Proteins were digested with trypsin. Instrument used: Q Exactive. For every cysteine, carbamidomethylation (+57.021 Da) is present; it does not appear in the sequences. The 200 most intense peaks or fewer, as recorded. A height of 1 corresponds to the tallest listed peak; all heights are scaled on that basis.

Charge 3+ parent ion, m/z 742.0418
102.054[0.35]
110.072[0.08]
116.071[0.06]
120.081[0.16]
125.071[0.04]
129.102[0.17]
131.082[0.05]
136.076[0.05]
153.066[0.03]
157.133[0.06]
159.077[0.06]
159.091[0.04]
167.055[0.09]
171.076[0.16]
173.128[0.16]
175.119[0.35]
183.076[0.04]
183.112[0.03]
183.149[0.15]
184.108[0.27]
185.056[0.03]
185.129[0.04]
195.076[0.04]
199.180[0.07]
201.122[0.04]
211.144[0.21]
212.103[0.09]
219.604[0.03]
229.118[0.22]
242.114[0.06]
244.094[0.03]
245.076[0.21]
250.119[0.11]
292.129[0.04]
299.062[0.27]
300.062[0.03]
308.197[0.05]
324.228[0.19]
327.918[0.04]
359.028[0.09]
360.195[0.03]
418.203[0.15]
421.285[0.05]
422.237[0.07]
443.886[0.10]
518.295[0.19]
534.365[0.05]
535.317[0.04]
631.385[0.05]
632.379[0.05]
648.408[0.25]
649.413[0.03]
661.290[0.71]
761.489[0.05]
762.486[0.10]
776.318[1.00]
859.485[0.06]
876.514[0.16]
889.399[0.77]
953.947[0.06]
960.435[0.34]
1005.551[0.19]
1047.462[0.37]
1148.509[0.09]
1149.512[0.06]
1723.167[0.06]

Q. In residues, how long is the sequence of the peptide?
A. A total of 20 residues.

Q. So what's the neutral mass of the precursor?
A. 2223.104 Da, which is the difference m/z − 1.00728 multiplied by 3.

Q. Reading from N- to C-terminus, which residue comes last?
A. R (arginine).

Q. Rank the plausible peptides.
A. NPPILILDEATSALDNENER
Conf.: confident
Lower-ranked matches: none

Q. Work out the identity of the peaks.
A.
ion	m/z
y1	175.12
y3	418.20
y5	661.29
y6	776.32
y7	889.40
y8	960.44
y9	1047.46
y10	1148.51
b2	212.10
b4	422.24
b5	535.32
b6	648.41
b7	761.49
b8	876.51
b9	1005.55
b2-17	195.08
b3-17	292.13
b5-17	518.30
b6-17	631.39
b8-17	859.49
a2	184.11
int(SA-28)	131.08
int(AL-28)	157.13
int(SA)	159.08
int(PI-28)	183.15
int(AL)	185.13
int(LD-28)	201.12
int(PI)	211.14
int(LD)	229.12
int(NE)	244.09
int(DE)	245.08
int(PPI)	308.20
int(PIL)	324.23
int(PPILI)	534.37
imm E	102.05
b6 isotope	649.41
y10 isotope	1149.51